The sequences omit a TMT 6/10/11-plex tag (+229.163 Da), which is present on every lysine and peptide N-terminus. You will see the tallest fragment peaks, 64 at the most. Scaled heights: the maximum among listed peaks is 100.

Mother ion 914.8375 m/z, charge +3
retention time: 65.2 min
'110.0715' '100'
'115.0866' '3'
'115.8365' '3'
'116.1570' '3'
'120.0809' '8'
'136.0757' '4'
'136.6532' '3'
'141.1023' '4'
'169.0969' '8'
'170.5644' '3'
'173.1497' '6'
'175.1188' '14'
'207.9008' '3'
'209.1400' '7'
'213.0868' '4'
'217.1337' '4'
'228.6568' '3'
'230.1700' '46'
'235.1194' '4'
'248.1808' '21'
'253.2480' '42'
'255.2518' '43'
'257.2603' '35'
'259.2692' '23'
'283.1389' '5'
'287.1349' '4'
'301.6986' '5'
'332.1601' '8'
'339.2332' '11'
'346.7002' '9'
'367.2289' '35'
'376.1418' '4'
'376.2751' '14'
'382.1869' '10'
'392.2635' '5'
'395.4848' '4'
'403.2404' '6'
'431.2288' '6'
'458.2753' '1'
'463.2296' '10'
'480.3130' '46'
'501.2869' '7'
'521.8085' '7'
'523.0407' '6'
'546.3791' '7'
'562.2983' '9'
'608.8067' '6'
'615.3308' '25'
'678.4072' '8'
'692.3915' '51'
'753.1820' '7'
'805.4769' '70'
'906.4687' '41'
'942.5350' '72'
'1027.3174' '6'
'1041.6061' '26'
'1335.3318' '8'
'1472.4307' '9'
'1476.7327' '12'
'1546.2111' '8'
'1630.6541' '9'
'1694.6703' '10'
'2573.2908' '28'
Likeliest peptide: HIPDLHVLISTPFHPAYVTAER
Certainty: 90%
Alternative assignments: none in contention
Mods: only the fixed ones
Chemical formula: C125[13C]4H197N32[15N]O33
Mass error: +1.8 ppm
Matched intensity: 60%
Cleavages seen: 8 of 21
Source protein: Formate dehydrogenase, mitochondrial (KIW84_011478, A0A9D5BF11)
Protein positions: 84-105
Order not shown by the fragments: P3-D4, L8-H14, P15-E21
Peak assignments:
175.1188 y1
906.4687 y8
367.2289 b1
480.3130 b2
692.3915 b4
346.7002 b4^2
805.4769 b5
403.2404 b5^2
942.5350 b6
1041.6061 b7
287.1349 y2-NH3
339.2332 a1
141.1023 PA-CO internal
169.0969 PA internal
213.0868 PD internal
235.1194 HP internal
332.1601 PAY internal
382.1869 PFH internal
431.2288 PAYV internal
463.2296 PDLH internal
562.2983 PDLHV internal
110.0715 imm. H
120.0809 imm. F
136.0757 imm. Y
230.1700 tag ion

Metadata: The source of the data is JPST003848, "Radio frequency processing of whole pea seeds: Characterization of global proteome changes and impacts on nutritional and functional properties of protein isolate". Organism: Lathyrus oleraceus subsp. oleraceus. Experimental condition: material: seed protein isolate. Cleaved with trypsin. Mass spectrometer used: Q Exactive.